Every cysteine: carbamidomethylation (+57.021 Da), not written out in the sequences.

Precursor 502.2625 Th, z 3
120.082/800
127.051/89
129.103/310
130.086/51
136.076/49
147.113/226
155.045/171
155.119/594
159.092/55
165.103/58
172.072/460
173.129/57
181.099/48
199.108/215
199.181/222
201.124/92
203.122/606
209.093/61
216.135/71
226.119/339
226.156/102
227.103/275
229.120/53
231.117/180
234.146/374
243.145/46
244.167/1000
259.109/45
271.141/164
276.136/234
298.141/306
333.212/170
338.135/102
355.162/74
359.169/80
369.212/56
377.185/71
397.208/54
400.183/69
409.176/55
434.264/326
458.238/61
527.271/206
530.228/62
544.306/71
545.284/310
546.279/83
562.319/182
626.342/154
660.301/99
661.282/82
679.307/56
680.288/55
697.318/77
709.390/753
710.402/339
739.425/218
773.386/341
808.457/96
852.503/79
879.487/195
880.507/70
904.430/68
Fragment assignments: 147.113: y1 | 234.146: y2 | 333.212: y3 | 434.264: y4 | 562.319: y5 | 709.390: y6 | 808.457: y7 | 879.487: y8 | 172.072: b2 | 271.141: b3 | 400.183: b4 | 697.318: b7 | 129.103: y1-H2O | 130.086: y1-NH3 | 216.135: y2-H2O | 544.306: y5-H2O | 155.045: b2-NH3 | 679.307: b7-H2O | 680.288: b7-NH3 | 243.145: a3 | 298.141: internal-PEA | 359.169: internal-FQT-H2O | 377.185: internal-FQT | 397.208: internal-PEAV | 120.082: immonium F
Potential peptides:
#1 GNVEPEAVFQTVSK | 0.99
PTMs: none | Elemental formula: C66H105N17O23 | Theoretical neutral mass: 1503.7569 Da | Precursor error: +5.8 ppm | Share of listed intensity explained: 43% | Measured neutral mass: 1503.766 Da

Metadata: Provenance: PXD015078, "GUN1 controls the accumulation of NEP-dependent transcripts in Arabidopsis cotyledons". Species sampled: Arabidopsis thaliana. Experimental condition: strain: Col-0; genotype: wild type; material: seedlings (cotyledons); treatment: lincomycin; time: 6 days after sowing; extract: soluble protein fraction. Enzymatic digestion was performed using trypsin. Acquisition instrument: Q Exactive.